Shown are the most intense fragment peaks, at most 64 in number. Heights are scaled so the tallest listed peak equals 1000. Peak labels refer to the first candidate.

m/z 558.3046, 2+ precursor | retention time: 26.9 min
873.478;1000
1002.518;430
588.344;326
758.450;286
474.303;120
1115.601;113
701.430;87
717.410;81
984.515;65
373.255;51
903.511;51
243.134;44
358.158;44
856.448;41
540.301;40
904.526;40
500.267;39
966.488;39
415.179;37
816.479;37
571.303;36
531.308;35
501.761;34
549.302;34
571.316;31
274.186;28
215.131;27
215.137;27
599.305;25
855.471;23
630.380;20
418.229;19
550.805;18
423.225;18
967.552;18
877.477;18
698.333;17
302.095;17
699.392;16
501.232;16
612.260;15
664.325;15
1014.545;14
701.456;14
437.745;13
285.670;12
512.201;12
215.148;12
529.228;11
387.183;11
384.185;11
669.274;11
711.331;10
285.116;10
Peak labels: 274.186 -> y2 +VR; 373.255 -> y3 +V; 474.303 -> y4 +T; 588.344 -> y5 +N; 701.430 -> y6 +L; 758.450 -> y7 +G; 873.478 -> y8 +D; 1002.518 -> y9 +E; 501.761 -> y9^2+; 243.134 -> b2 +IE; 358.158 -> b3 +D; 415.179 -> b4 +G; 571.316 -> y5-17; 285.670 -> y5-18^2+; 855.471 -> y8-18; 856.448 -> y8-17; 984.515 -> y9-18; 215.137 -> a2; 549.302 -> precursor-18^2+; 1115.601 -> precursor
ID: IEDGLNTVVR, almost certain
Modifications: none
Formula: C47H82N14O17
Precursor error: -3.2 ppm
Share of listed intensity explained: 78%
Backbone bonds with an ion: 8 of 9
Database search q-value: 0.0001
Protein: Oligoendopeptidase F (CCNA_03422, A0A0H3CEW3)
Species: Caulobacter vibrioides
Neutral mass: 1114.595 Da
Order taken from the database: V9-R10

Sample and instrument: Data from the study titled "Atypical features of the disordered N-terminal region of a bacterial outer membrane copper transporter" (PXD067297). Biological source: Caulobacter vibrioides NA1000. Sample details: strain: NA1000; medium: PYE. The proteins were cleaved with trypsin. Instrument = timsTOF Pro.